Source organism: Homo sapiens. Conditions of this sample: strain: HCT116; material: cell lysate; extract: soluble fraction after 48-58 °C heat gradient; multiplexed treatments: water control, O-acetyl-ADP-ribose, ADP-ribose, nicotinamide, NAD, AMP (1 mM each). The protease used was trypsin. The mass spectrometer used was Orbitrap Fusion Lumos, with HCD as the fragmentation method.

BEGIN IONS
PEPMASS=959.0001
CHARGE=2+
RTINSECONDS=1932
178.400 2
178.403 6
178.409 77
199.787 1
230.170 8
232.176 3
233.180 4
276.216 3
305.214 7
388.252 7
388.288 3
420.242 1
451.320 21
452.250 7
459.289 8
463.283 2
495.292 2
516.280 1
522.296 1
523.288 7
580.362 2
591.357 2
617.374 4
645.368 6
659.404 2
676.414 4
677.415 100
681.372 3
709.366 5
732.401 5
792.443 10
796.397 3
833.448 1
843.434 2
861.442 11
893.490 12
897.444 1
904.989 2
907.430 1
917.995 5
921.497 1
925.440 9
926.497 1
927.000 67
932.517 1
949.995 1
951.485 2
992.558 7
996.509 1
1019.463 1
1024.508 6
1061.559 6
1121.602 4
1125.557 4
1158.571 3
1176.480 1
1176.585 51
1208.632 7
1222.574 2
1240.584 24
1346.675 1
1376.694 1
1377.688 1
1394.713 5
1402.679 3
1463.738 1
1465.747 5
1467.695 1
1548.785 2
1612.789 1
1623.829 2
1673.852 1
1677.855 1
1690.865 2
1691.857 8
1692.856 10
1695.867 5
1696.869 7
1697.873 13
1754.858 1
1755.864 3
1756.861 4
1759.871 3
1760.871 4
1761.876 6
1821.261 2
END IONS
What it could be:
#1 (+304.21)-M(+15.99)AWSEVTDPEK(+304.21)	99%
Modifications: a TMTpro tag on the N-terminus, oxidation on M1 and a TMTpro tag on K11 | Formula: C72[13C]14H135N15[15N]4O27S | Monoisotopic mass: 1915.9847 Da | Mass error: +0.5 ppm | Bonds covered: 10 of 10 | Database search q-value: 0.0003 | Organism: Homo sapiens | Neutral mass: 1915.986 Da | Cleavage: one end was not made by the enzyme
Ion assignments:
- 305.214: whole tag
- 451.320: y1
- 452.250: b1
- 459.289: b2-CH4SO
- 495.292: a2
- 523.288: b2
- 580.362: y2
- 645.368: b3-CH4SO
- 659.404: y3-H2O
- 677.415: y3
- 681.372: a3
- 709.366: b3
- 732.401: b4-CH4SO
- 792.443: y4
- 796.397: b4
- 861.442: b5-CH4SO
- 893.490: y5
- 897.444: a5
- 907.430: b5-H2O
- 925.440: b5
- 927.000: p-CH4SO^2
- 949.995: p-H2O^2
- 992.558: y6
- 996.509: a6
- 1024.508: b6
- 1061.559: b7-CH4SO
- 1121.602: y7
- 1125.557: b7
- 1176.585: b8-CH4SO
- 1208.632: y8
- 1222.574: b8-H2O
- 1240.584: b8
- 1376.694: y9-H2O
- 1377.688: y9-NH3
- 1394.713: y9
- 1402.679: b10-CH4SO
- 1465.747: y10